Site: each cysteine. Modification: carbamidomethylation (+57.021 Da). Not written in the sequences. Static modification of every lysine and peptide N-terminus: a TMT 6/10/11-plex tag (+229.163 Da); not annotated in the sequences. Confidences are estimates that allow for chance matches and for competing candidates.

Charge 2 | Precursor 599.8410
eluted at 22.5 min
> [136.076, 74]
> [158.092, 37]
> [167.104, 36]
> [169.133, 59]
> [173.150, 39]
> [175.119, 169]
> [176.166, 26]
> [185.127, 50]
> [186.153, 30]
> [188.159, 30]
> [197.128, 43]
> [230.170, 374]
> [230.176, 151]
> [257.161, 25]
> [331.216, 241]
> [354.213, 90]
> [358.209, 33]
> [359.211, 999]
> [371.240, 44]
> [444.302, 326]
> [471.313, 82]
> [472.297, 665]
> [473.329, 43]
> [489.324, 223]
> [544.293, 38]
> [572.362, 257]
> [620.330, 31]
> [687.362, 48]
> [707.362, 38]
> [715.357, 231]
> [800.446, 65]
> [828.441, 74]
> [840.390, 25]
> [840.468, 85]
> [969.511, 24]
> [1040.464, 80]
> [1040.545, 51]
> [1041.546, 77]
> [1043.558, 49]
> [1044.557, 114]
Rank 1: EGQGNLPVR
Confidence: near certain
Monoisotopic mass: 1197.6669 Da; Mass error: +0.5 ppm; Bonds covered: 5 of 8; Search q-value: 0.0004; Protein: NEDD8-activating enzyme E1 regulatory subunit (NAE1, Q13564); Protein positions: 318-326; Protein's organism: Homo sapiens; Neutral mass: 1197.667 Da; Order not fixed by the main ion series: G2-Q3, G4-N5, P7-V8
Peak identities: 175.119 -> y1, 371.240 -> y3, 840.468 -> y8, 359.211 -> b1, 544.293 -> b3, 715.357 -> b5, 828.441 -> b6, 158.092 -> y1-NH3, 257.161 -> y2-NH3, 354.213 -> y3-NH3, 331.216 -> a1, 687.362 -> a5, 800.446 -> a6, 230.170 -> cleaved tag

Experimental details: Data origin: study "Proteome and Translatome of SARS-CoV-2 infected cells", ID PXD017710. Sample species: Homo sapiens. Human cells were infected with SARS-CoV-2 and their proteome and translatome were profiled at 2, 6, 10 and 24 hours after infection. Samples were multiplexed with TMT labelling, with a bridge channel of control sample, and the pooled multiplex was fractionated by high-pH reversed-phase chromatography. The sample: run type: fraction series; material: cells; fraction: 2. Protease for the digest: trypsin. Fragmentation by HCD; spectra measured on Q Exactive HF.